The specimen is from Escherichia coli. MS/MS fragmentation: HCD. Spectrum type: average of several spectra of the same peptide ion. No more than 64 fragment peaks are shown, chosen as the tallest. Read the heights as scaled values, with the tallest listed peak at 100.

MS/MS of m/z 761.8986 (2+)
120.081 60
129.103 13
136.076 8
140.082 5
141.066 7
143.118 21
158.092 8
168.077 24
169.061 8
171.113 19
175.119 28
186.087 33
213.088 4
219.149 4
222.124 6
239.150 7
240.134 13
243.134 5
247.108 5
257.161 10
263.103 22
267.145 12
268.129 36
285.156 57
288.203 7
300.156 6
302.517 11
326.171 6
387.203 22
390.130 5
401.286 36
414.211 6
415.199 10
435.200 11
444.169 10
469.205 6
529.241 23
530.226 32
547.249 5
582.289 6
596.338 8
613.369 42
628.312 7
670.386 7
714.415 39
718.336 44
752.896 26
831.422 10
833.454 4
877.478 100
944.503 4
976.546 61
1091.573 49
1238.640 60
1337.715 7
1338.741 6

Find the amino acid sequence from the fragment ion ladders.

At charge 2+, a precursor m/z of 761.8986 gives a neutral mass of 1521.783 Da.

Beginning at water plus a proton (19.018), read the y ions from the C-terminus:
y1 175.119: +156.101 = R
y2 288.203: +113.084 = L/I
y3 401.286: +113.083 = L/I
y5 613.369: +212.083 = maybe D + P; order not shown
y6 714.415: +101.046 = T
y7 877.478: +163.063 = Y
y8 976.546: +99.068 = V
y9 1091.573: +115.027 = D
y10 1238.640: +147.067 = F
y11 1337.715: +99.075 = V
Between the last y ion and the whole peptide (MH+): 185.07 = maybe A + N, or G + Q; order not shown

From the N-terminus, the b series, with one proton (1.007) as its origin:
b2 186.087: +185.080 = maybe A + N, or G + Q; order not shown
b3 285.156: +99.069 = V
b5 547.249: +262.093 = maybe D + F, or M + M; order not shown

Sequence with mass gaps: [185.080]VFDVYT[212.083]LLR. Leu and Ile weigh the same, so both are written L.

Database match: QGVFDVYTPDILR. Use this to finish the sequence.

QG weighs 185.080, for the gap of 185.080.
PD weighs 212.080, for the gap of 212.083.
The whole peptide comes to 1521.783 Da, against 1521.783 measured.

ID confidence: confident
Assigned peaks:
y1 +R	175.119
y2 +L	288.203
y3 +I	401.286
y5 +PD	613.369
y6 +T	714.415
y7 +Y	877.478
y8 +V	976.546
y9 +D	1091.573
y10 +F	1238.640
y11 +V	1337.715
b2 +QG	186.087
b3 +V	285.156
b5 +FD	547.249
y5-NH3	596.338
b2-H2O	168.077
b2-NH3	169.061
b3-H2O	267.145
b3-NH3	268.129
b4-H2O	414.211
b4-NH3	415.199
b5-H2O	529.241
b5-NH3	530.226
b6-H2O	628.312
a2	158.092
a3	257.161
precursor-H2O^2+	752.896
PD internal	213.088
FD internal	263.103
PDI internal	326.171
imm(F)	120.081
imm(Y)	136.076
y11 isotope	1338.741